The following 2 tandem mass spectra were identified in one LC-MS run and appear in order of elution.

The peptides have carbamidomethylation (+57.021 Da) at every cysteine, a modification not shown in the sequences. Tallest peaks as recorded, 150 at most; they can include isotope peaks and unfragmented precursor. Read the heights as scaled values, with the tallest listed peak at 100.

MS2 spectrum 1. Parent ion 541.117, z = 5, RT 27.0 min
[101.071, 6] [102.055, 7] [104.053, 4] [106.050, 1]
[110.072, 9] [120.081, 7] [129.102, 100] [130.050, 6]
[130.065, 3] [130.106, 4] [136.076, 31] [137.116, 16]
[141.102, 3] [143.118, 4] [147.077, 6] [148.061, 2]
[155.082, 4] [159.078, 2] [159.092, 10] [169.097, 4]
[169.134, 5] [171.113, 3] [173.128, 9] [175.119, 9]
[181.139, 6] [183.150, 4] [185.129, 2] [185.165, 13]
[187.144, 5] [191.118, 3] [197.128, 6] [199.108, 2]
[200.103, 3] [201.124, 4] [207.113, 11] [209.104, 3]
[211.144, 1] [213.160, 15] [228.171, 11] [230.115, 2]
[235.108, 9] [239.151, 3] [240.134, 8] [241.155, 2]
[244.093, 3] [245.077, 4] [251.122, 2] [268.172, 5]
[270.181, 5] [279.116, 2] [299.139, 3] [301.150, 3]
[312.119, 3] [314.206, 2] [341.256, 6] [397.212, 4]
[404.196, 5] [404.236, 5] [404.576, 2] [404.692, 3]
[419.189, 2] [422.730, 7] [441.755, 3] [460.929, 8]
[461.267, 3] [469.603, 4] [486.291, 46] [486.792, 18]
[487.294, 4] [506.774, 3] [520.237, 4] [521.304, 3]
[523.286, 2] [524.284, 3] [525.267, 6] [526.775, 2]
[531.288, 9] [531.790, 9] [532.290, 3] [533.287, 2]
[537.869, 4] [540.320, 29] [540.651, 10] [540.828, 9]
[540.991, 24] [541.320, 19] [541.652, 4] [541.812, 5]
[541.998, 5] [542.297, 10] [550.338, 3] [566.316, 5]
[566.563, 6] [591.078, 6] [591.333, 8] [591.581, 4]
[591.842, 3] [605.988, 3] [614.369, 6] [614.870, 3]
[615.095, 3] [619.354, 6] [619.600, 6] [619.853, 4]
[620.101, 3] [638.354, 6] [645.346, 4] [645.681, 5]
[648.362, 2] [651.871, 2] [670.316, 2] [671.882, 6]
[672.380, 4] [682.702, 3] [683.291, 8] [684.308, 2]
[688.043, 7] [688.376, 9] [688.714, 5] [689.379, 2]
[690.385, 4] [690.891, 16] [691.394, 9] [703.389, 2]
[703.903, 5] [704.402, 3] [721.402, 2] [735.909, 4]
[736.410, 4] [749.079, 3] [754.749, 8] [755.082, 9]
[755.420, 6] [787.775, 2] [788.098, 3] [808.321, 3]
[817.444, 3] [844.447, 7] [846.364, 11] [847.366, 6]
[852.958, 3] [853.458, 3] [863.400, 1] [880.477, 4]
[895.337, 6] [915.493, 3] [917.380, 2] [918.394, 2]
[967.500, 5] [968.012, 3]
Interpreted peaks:
| m/z | ion |
|---|---|
| 101.071 | immonium Q |
| 136.076 | immonium Y |
| 175.119 | y1 |
| 211.144 | b2-NH3 |
| 228.171 | b2 |
| 301.150 | TQA internal |
| 314.206 | IVT internal |
| 341.256 | b3 |
| 486.291 | y9++ |
| 486.792 | y9++ isotope |
| 487.294 | y9++ 2nd isotope |
| 521.304 | y23^5 |
| 550.338 | y10++ |
| 614.369 | y11++ |
| 614.870 | y11++ isotope |
| 645.346 | y17+++ |
| 645.681 | y17+++ isotope |
| 671.882 | y12++ |
| 672.380 | y12++ isotope |
| 688.043 | y18+++ |
| 688.376 | y18+++ isotope |
| 688.714 | y18+++ 2nd isotope |
| 735.909 | y13++ |
| 736.410 | y13++ isotope |
| 754.749 | y20+++ |
| 755.082 | y20+++ isotope |
| 755.420 | y20+++ 2nd isotope |
| 787.775 | y21+++ |
| 817.444 | y14++ |
| 844.447 | y15-NH3++ |
| 852.958 | y15++ |
| 853.458 | y15++ isotope |
Plausible peptides:
1. VKIVTVKTQAYQDQKPGTSGLRKR | 99%
Elemental formula: C118H205N37O35; Protein: Phosphoglucomutase-1 (PGM1, P36871)

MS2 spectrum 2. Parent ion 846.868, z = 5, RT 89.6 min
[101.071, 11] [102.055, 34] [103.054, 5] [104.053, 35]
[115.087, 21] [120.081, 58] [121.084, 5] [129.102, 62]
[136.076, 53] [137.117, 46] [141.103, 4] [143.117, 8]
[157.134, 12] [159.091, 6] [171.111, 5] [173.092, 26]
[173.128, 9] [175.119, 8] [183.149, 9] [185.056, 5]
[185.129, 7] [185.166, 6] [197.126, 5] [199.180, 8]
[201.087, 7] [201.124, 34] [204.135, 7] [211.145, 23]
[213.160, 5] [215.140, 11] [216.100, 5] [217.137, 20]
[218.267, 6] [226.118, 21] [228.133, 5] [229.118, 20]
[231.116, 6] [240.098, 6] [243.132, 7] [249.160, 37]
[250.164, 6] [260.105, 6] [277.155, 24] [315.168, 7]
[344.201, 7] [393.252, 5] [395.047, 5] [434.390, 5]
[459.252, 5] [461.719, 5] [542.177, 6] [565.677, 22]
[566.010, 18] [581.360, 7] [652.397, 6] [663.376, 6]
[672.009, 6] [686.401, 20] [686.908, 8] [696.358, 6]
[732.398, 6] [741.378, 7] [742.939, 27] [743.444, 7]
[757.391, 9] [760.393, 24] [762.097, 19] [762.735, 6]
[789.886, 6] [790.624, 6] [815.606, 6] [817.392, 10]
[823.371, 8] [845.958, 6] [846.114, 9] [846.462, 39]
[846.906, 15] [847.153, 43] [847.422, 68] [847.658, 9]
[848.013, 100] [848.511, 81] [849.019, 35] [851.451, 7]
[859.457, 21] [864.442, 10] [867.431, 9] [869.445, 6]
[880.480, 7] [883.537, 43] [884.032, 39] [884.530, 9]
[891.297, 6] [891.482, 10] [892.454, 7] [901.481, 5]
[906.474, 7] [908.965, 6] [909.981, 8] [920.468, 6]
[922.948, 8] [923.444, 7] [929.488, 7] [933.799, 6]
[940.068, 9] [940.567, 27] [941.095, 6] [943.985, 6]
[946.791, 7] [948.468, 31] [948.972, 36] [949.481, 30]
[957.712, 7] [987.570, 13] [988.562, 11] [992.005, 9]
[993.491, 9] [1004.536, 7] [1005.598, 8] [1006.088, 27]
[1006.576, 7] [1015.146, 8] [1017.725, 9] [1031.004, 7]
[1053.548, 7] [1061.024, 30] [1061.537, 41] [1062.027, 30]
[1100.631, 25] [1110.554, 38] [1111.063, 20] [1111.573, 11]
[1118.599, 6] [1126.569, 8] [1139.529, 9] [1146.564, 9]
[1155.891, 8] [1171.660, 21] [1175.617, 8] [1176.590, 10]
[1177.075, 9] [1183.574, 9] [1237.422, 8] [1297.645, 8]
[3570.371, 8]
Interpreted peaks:
| m/z | ion |
|---|---|
| 101.071 | immonium Q |
| 102.055 | immonium E |
| 104.053 | immonium M |
| 136.076 | immonium Y |
| 175.119 | y1 |
| 249.160 | a2 |
| 250.164 | a2 isotope |
| 277.155 | b2 |
| 315.168 | VSQ internal |
| 344.201 | VML internal |
| 565.677 | y15+++ |
| 566.010 | y15+++ isotope |
| 686.401 | y12++ |
| 686.908 | y12++ isotope |
| 742.939 | y13++ |
| 743.444 | y13++ isotope |
| 760.393 | y6 |
| 859.457 | y7 |
| 883.537 | y16++ |
| 884.032 | y16++ isotope |
| 884.530 | y16++ 2nd isotope |
| 940.068 | y17++ |
| 940.567 | y17++ isotope |
| 948.468 | b16++ |
| 948.972 | b16++ isotope |
| 949.481 | b16++ 2nd isotope |
| 987.570 | y8 |
| 1005.598 | y18++ |
| 1061.024 | b18++ |
| 1100.631 | y9 |
| 1110.554 | b19++ |
| 1111.063 | b19++ isotope |
| 1111.573 | b19++ 2nd isotope |
| 1171.660 | y10 |
| 1297.645 | b11 |
Plausible peptides:
1. LYIDSYEKDVAKINQDPQVMLAPLISIALKVSQLQER picked at isotope +1 | 90%
Elemental formula: C190H314N48O58S; Protein: Phosphoglucomutase-1 (PGM1, P36871)

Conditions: Sample origin: Homo sapiens. Recorded for this sample: material: cell lysate; method: SILAC, Q Exactive; silac pair: MCF-10A vs MCF-7. Protein cleavage by trypsin. Precursors were fragmented using HCD.